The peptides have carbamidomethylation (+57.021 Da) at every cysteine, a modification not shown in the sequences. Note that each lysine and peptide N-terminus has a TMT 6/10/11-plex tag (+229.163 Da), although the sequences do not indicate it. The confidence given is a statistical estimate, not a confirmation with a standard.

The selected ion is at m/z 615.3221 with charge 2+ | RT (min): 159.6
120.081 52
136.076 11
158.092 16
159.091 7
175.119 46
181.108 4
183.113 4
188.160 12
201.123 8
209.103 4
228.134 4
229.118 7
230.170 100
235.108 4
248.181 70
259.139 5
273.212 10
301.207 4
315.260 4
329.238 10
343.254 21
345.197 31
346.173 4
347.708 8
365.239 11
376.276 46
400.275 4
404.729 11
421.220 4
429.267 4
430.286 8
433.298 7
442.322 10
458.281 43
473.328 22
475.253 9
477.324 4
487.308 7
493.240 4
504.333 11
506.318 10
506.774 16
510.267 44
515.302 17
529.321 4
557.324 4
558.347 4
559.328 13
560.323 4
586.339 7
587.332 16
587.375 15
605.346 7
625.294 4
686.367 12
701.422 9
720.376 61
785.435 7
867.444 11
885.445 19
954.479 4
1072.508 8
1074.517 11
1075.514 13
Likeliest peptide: DLFDFSTR, 99%
Chemical formula: C53[13C]4H85N12[15N]O17 | Calculated mass: 1228.6291 Da | Matched intensity: 47% | Cleavages seen: 7 of 7 | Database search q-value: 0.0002 | Protein: WD repeat-containing protein 18 (WDR18, Q9BV38) | Residues: 418-425 | Species: Homo sapiens | Neutral mass: 1228.630 Da | Stretches of unproven order: none
Fragment annotation: {"y1": 175.12, "y4": 510.27, "y5": 625.29, "y7": 885.45, "b1": 345.20, "b2": 458.28, "b3": 605.35, "b4": 720.38, "b5": 867.44, "b6": 954.48, "y1-NH3": 158.09, "y2-NH3": 259.14, "y3-NH3": 346.17, "y4-NH3": 493.24, "a2": 430.29, "F immonium": 120.08, "tag ion": 230.17}

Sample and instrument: Sample source (organism): Homo sapiens. Digestion protease: trypsin. Note that the data were acquired on Q Exactive with HCD fragmentation.